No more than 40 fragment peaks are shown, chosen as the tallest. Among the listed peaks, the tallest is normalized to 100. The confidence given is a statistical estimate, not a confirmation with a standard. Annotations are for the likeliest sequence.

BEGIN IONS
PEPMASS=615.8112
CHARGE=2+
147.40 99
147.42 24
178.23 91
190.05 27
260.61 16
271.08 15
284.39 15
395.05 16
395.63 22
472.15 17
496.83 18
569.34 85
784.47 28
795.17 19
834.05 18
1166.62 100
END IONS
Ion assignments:
m/z 190.05: b1
m/z 569.34: y5
m/z 784.47: y7
Best match: [Acetyl]-M[Oxidation]EQSKPISPR [highly likely]
Modifications: acetylation on the N-terminus and oxidation on M1; Mass error: +0.3 ppm; Explained intensity: 23%; Protein: SOSS complex subunit A homolog (LOC113503354, A0A7E5WK13); Residues: 1-10; Protein's organism: Trichoplusia ni; Measured neutral mass: 1229.608 Da; Residues whose order the peaks leave open: E2-Q3, S4-K5, P6-R10

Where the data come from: The study covers Spodoptera frugiperda and Trichoplusia ni. The peptides result from digestion with trypsin. Multiply charged fragments may be listed at their singly charged m/z, since the data were charge-deconvoluted.